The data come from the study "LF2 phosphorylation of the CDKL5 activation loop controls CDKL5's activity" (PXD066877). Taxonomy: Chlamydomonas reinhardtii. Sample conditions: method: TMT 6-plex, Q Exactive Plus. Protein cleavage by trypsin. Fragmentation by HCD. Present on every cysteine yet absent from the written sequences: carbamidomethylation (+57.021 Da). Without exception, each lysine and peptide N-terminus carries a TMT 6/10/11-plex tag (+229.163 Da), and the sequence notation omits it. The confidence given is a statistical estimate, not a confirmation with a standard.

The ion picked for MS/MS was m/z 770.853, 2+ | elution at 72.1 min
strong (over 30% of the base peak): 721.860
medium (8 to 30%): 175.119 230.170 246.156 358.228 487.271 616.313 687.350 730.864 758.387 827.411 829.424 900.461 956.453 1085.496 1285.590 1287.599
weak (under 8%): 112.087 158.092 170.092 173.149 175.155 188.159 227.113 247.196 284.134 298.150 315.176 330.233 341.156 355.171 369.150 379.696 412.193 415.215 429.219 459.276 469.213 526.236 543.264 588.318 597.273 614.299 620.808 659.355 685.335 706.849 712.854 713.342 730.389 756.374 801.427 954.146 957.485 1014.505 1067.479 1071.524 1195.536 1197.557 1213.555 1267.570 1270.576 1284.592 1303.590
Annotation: {"y1": 175.119, "y2": 246.156, "b1": 358.228, "b2": 487.271, "b3": 616.313, "b4": 687.350, "b5": 758.387, "b6": 829.424, "b7": 900.461, "b8": 957.485, "b9": 1014.505, "b10": 1071.524, "y1-17": 158.092, "y3-98": 315.176, "y5-98": 429.219, "y7-98": 543.264, "y8-98": 614.299, "y9-98": 685.335, "y10-98": 756.374, "y11-98": 827.411, "y12-98": 956.453, "y13-98": 1085.496, "a1": 330.233, "a2": 459.276, "a3": 588.318, "a4": 659.355, "a5": 730.389, "a6": 801.427, "precursor-98^2": 721.860, "Imm-R-17": 112.087, "cleaved tag": 230.170}
Best candidate: QEEAAAAGGGGS[Phospho]AR
Assignment confidence: 99%
Next best: none in contention
PTMs: phosphorylation on S12
Explained intensity: 72%
Source protein: TRP-like ion channel (CHLRE_10g452950v5, Q0Z852)
Protein positions: 251-264
Organism: Chlamydomonas reinhardtii
Measured neutral mass: 1539.691 Da
Residues the ladder does not order: G11-S12